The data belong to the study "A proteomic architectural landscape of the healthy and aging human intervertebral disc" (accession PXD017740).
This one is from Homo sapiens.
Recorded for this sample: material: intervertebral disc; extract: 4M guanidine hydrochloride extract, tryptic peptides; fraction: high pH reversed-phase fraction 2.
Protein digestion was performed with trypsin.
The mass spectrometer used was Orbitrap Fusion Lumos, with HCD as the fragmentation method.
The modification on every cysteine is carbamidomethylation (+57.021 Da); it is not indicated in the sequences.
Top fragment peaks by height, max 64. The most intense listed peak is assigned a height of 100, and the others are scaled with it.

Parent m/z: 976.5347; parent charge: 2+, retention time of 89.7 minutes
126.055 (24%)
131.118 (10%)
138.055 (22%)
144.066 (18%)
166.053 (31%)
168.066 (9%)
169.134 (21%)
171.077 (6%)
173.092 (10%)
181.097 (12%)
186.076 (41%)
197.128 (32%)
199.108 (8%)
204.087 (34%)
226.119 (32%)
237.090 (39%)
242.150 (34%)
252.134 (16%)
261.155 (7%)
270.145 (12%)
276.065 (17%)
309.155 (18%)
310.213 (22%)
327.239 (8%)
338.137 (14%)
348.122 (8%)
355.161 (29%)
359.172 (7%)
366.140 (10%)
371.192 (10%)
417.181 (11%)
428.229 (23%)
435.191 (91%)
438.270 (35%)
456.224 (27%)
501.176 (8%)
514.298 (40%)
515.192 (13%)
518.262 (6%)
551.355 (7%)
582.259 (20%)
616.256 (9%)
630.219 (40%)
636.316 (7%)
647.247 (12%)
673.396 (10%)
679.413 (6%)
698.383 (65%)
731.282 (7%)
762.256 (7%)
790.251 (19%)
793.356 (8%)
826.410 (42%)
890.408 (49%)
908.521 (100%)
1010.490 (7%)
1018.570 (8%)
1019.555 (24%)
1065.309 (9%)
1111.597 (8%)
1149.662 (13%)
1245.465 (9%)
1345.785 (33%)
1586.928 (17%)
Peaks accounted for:
138.055,oxonium HexNAc fragment
144.066,oxonium HexNAc fragment
168.066,oxonium HexNAc-2H2O
186.076,oxonium HexNAc-H2O
204.087,oxonium HexNAc
242.150,b2
261.155,y3
310.213,PVL internal
366.140,oxonium HexHexNAc
438.270,b4
514.298,y6
551.355,b5
673.396,y14^2
679.413,b6
698.383,y8
908.521,y10
1018.570,y11-18
1019.555,y11-17
1149.662,y12
1345.785,y14
1586.928,Y0
Possible peptides: {"LQPVLQPLPS[+365.1322]PGVGGK": "90%"}
Calculated monoisotopic mass: 1951.0514 Da; Precursor error: +1.8 ppm; Matched intensity: 41%; Bonds covered: 7 of 15; From protein: Collagen alpha-3(VI) chain (COL6A3, P12111); Observed mass: 1951.055 Da